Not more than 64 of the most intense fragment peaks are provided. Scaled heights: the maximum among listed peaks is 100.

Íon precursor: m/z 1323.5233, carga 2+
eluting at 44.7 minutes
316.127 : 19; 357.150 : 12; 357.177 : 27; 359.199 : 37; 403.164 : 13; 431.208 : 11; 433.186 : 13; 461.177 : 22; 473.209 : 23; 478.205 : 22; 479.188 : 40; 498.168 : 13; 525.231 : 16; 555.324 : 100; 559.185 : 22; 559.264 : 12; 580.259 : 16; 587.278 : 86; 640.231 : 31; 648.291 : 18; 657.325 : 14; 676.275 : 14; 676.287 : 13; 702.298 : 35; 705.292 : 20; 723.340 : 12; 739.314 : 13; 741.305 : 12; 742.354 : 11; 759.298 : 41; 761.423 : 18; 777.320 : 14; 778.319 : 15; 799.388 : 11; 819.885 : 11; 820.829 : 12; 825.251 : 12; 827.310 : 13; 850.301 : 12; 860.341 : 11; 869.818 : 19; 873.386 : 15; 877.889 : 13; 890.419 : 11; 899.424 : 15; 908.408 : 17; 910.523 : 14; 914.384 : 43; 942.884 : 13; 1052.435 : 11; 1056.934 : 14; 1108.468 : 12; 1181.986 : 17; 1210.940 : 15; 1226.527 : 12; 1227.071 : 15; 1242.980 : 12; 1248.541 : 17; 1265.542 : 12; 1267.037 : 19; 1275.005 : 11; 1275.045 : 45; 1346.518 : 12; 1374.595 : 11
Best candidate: EWYQSTIPQS[Phospho]PS[Phospho]PAPDDPEEGR
Reliability: 0.90
Close rivals: n/a
PTMs: phosphorylation on S10 and phosphorylation on S12
Formula: C108H158N28O46P2
Calculated mass: 2645.0360 Da
Share of listed intensity explained: 30%
Cleavages seen: 7 of 21
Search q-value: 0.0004
Protein match: 3',5'-cyclic-AMP phosphodiesterase 4D (PDE4D, Q08499)
Protein positions: 706-727
Species: Homo sapiens
Neutral mass: 2645.032 Da
Annotation:
- b2, 316.127
- b3-18, 461.177
- WYQ internal, 478.205
- b3, 479.188
- y5, 587.278
- b5-18, 676.275
- y6, 702.298
- b6-18, 777.320
- y15-98(2+), 820.829
- y15(2+), 869.818
- b7, 908.408
- y8, 914.384
- y12-98, 1248.541
- y12, 1346.518

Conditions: Derived from Homo sapiens. Protease: trypsin. The experiment used autoflex as its mass spectrometer.